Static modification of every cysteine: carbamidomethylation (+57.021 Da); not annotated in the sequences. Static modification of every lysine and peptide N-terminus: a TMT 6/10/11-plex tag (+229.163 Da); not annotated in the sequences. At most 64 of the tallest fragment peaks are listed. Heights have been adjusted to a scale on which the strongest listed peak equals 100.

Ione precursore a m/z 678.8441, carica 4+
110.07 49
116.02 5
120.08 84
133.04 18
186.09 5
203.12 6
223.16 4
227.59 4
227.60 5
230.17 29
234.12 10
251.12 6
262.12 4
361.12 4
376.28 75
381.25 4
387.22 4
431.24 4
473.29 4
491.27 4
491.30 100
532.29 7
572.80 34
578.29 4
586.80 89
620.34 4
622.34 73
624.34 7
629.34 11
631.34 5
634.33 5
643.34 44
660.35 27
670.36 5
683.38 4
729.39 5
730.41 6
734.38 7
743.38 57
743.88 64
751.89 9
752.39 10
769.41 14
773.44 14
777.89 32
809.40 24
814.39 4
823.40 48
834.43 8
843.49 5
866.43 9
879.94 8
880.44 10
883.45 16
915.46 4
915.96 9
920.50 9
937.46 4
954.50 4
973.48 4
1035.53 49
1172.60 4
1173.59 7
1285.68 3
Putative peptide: GSGTQLFDHIAECLANFMDK
Conf.: very strong, 99%
Molecular formula: C113[13C]8H188N28[15N]2O36S2 | Precursor mass error: +0.7 ppm | Share of listed intensity explained: 84% | Cleavages seen: 17 of 19 | Source protein: Hexokinase-2 (Hk2, O08528) | Position in protein: 121-140 | Taxon: Mus musculus | Precursor neutral mass: 2711.347 Da
Fragment assignments:
ion	m/z
imm. H	110.07
imm. F	120.08
imm. C(cam)	133.04
AN internal	186.09
tag ion	230.17
NF-CO internal	234.12
NF internal	262.12
AEC internal	361.12
y1	376.28
b3	431.24
y2-H2O	473.29
y2	491.30
b4	532.29
b9²⁺	586.80
y3	622.34
b10-H2O²⁺	634.33
b10²⁺	643.34
b5	660.35
b12-H2O²⁺	734.38
b12²⁺	743.38
b12²⁺ M+1	743.88
y4-NH3	752.39
y4	769.41
b6	773.44
y19³⁺	809.40
b13-H2O²⁺	814.39
b13²⁺	823.40
y5-NH3	866.43
b14²⁺	879.94
b14²⁺ M+1	880.44
y5	883.45
b15²⁺	915.46
b15²⁺ M+1	915.96
b7	920.50
y6-NH3	937.46
y6	954.50
b8	1035.53
b9	1172.60
b10	1285.68

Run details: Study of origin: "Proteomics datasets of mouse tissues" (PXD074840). Species of origin: Mus musculus. Experimental condition: strain: C57BL/6N; sex: male and female mixed in TMT set. Digestion enzyme: trypsin. How were the spectra acquired? On Orbitrap Exploris 240, using HCD.